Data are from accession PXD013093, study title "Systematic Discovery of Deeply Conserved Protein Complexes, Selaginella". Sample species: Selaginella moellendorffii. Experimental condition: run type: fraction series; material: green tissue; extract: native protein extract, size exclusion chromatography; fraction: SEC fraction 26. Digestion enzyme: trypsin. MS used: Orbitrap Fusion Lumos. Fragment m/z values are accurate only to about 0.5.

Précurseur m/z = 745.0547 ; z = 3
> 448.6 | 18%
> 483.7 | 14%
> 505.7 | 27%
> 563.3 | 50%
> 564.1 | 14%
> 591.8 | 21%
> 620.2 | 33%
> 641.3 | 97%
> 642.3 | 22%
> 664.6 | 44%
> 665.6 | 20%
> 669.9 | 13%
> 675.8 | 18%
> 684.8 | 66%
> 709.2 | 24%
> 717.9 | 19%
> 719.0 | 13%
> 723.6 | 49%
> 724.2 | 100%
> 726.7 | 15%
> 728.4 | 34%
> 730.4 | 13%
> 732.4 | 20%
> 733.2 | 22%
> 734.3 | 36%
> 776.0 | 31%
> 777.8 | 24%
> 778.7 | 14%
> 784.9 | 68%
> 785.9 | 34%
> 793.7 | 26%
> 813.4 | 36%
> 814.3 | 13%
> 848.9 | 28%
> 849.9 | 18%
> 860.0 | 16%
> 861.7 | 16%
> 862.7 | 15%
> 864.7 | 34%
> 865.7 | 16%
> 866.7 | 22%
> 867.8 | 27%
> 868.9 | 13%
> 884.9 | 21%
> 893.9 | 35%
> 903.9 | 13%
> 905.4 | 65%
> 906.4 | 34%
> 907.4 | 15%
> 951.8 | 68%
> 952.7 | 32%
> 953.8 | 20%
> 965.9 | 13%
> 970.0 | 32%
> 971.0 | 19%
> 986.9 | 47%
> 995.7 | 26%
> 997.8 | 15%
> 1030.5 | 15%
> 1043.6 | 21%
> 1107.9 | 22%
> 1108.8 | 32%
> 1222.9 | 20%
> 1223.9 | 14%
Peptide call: AHAVHPITAVQLEW(diox)SLWSR, likely, 65% / AHAVHPITAVQLEWSLW(diox)SR, long shot, 20%
Annotation (first sequence): 684.8 [b13^2], 563.3 [b11^2], 986.9 [b17^2], 893.9 [b16^2], 620.2 [b12^2], 1108.8 [y8], 793.7 [b14^2], 1030.5 [b18^2]